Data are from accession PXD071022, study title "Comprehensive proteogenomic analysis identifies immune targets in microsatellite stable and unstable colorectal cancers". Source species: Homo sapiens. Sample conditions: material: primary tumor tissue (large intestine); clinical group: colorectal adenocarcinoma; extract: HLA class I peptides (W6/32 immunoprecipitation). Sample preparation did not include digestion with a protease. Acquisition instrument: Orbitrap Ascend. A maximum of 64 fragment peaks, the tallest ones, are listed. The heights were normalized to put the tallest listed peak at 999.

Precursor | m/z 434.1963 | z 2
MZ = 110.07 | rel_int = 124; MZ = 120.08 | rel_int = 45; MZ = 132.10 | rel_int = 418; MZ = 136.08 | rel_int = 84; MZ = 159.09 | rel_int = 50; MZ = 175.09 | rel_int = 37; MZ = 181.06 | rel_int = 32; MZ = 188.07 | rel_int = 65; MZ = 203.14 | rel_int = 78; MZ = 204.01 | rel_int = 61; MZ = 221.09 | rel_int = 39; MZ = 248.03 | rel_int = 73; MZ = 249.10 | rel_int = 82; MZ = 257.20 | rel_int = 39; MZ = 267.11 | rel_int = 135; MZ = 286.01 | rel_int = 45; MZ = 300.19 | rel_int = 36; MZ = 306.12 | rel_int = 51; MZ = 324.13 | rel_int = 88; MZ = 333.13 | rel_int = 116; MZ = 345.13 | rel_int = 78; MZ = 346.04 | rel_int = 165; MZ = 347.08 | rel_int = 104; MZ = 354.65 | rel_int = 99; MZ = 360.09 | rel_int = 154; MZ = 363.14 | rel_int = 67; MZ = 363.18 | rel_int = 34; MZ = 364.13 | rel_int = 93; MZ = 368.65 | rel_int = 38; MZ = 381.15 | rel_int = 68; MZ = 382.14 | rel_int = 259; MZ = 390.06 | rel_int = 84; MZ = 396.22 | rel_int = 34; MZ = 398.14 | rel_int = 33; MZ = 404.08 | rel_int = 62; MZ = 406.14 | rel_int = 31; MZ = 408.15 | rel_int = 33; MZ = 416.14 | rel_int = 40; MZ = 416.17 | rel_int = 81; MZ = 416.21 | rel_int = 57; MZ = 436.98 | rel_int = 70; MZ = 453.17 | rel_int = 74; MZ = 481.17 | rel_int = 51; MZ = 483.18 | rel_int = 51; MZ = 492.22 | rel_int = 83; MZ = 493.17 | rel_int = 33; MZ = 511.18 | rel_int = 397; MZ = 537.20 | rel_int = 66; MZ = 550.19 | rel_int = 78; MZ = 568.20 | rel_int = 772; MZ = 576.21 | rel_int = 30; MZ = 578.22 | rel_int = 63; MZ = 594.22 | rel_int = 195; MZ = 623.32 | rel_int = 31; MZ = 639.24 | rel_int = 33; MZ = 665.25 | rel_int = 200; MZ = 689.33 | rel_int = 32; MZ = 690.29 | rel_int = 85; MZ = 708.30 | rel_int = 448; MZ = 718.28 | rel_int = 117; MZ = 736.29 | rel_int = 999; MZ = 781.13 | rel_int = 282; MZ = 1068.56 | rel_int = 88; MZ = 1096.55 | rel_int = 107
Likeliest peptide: DEHEGPAL
Confidence in the match: 99%
Close rivals: nothing close
Calculated monoisotopic mass: 866.3770 Da; Backbone bonds with an ion: 6 of 7; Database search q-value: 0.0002; Protein match: Proteasome subunit beta type-2 (PSMB2, P49721); Organism: Homo sapiens; Observed mass: 866.378 Da; Order not fixed by the main ion series: D1-E2
Ions assigned:
* 132.10 = y1
* 203.14 = y2
* 300.19 = y3
* 623.32 = y6
* 382.14 = b3
* 511.18 = b4
* 568.20 = b5
* 665.25 = b6
* 333.13 = b6^2
* 736.29 = b7
* 368.65 = b7^2
* 364.13 = b3-H2O
* 493.17 = b4-H2O
* 550.19 = b5-H2O
* 324.13 = b6-H2O^2
* 718.28 = b7-H2O
* 483.18 = a4
* 708.30 = a7
* 249.10 = EH-H2O internal
* 267.11 = EH internal
* 453.17 = EHEG internal
* 110.07 = imm. H